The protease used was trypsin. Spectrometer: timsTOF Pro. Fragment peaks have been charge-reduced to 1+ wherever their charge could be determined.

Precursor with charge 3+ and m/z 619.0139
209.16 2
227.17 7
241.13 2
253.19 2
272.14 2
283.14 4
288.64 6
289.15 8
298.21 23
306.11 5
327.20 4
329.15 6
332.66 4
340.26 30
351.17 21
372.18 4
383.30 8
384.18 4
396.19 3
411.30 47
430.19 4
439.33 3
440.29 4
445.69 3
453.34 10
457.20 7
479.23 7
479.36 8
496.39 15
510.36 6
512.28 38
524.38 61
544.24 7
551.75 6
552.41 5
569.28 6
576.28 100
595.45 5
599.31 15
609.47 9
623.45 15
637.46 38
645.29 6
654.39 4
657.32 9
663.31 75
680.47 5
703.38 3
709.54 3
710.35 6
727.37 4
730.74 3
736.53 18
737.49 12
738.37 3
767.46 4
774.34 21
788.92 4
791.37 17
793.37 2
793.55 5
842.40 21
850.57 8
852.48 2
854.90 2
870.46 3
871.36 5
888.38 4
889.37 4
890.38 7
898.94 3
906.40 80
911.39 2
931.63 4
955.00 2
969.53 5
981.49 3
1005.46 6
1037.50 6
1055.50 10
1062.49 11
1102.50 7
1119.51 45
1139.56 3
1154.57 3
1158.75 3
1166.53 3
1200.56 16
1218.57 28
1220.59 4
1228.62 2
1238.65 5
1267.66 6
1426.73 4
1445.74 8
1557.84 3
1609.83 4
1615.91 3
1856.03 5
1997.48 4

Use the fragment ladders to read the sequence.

The 3+ precursor ion, m/z 619.0139, has neutral mass 1854.020 Da.

y fragments, read from the C-terminus, starting with one water and one proton (19.018):
y(n) 351.17: +332.15 = unidentified residues
y(n) 479.23: +128.06 = Q
y(n) 576.28: +97.05 = P
y(n) 663.31: +87.03 = S
y(n) 791.37: +128.06 = Q
y(n) 906.40: +115.03 = D
y(n) 1005.46: +99.06 = V
y(n) 1062.49: +57.03 = G
y(n) 1119.51: +57.02 = G
y(n) 1218.57: +99.06 = V
y(n) 1557.84: +339.27 = unidentified residues
Step from the last y ion to MH+: 297.19 = unidentified residues

b series read N-terminus first; origin at a proton (1.007):
b(n) 298.21: +297.20 = unidentified residues
b(n) 411.30: +113.09 = L/I
b(n) 524.38: +113.08 = L/I
b(n) 637.46: +113.08 = L/I
b(n) 736.53: +99.07 = V
b(n) 793.55: +57.02 = G
b(n) 850.57: +57.02 = G

So far the sequence reads [297.20]LLLVGGVDQSPQ[332.15], with masses in place of the unread parts. Mass does not tell L from I, so L stands for either.

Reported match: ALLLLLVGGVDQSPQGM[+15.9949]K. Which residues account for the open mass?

ALL accounts for the 297.20 gap (calc. 297.205).
GM[+15.9949]K accounts for the 332.15 gap (calc. 332.152).
Its calculated mass is 1854.028 Da, and the precursor gives 1854.020.

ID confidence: 99%
Assignments:
y5 576.28
y8 906.40
y6 663.31
b5 524.38
b4 411.30
y11 1119.51
b6 637.46
y5-CH4SO 512.28
int LLL 340.26
y12 1218.57
b3 298.21
y7-NH3 774.34
y3 351.17
y8-CH4SO 842.40
b7 736.53
y7 791.37
y12-H2O 1200.56
y6-CH4SO 599.31
a5 496.39
y10 1062.49
int LLLL 453.34
y11-CH4SO 1055.50
y13-H2O++ 657.32
a6 609.47
a4 383.30
b9 850.57
y4 479.23
int LL 227.17
y13-CH4SO 1267.66
int GGVD 329.15
y9 1005.46
y5++ 288.64
b8 793.55
y8-NH3 889.37
b10-H2O 931.63
int VDQS 430.19
y7-CH4SO 727.37
y14-H2O 1426.73
int LVGG 327.20
y8-H2O 888.38
int PQG 283.14
int LLLV 439.33
y7++ 396.19
y12-CH4SO 1154.57
y15 1557.84